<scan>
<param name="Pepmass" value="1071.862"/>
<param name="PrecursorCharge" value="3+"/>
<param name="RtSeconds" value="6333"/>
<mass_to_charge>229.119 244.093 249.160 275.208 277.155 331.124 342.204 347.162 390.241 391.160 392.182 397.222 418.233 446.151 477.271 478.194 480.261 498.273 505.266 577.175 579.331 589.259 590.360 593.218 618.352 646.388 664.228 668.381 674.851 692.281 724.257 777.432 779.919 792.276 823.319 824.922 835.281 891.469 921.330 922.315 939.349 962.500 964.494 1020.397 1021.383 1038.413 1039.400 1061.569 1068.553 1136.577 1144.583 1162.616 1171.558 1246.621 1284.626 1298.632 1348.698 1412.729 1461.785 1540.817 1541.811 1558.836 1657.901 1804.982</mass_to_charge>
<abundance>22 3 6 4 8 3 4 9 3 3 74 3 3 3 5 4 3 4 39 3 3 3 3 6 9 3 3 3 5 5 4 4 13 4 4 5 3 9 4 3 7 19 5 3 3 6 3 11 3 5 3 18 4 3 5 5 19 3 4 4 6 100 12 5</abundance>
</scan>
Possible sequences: {"DLYLISQMDSDQFVPIWTVANMEEIKK": 0.99}
Elemental formula: C145H225N33O45S2; Matched intensity: 78%; Backbone bonds with an ion: 16 of 26; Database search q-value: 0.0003; Protein: La-related protein 4 (Larp4, Q8BWW4); Protein positions: 135-161; Species: Mus musculus; Order not fixed by the main ion series: D1-L2, S6-M8, D9-Q12, N21-M22, E23-I25
Peak assignments:
y(13): 1558.84
b(3): 392.18
b(4): 505.27
b(2): 229.12
y(11): 1348.70
y(8): 962.50
y(10): 1162.62
y(13)++: 779.92
y(14): 1657.90
y(9): 1061.57
y(7): 891.47
b(5): 618.35
int LY: 277.16
y(13)-NH3: 1541.81
int LY-CO: 249.16
y(15): 1804.98
b(8): 964.49
a(4): 477.27
y(22)++: 1298.63
y(11)++: 674.85
int SDQF: 478.19
y(2): 275.21
y(13)-H2O: 1540.82
int PIWT: 498.27
y(12): 1461.79
int SDQ: 331.12
int PIW: 397.22
int DSDQ: 446.15
int PIWTVA: 668.38
y(5): 646.39
int DQF: 391.16
a(5): 590.36
int DQ: 244.09
int LYL: 390.24

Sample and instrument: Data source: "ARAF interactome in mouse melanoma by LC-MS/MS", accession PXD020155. The specimen is from Mus musculus. Sample details: strain: NRAS-mutated mouse melanoma cells; material: cultured melanoma cells; medium: HAM F-12 with 10% fetal bovine serum; extract: anti-ARAF immunoprecipitation, on-bead tryptic digest. The protease used was trypsin. The instrument in this experiment was Q Exactive HF-X; ions were fragmented by HCD.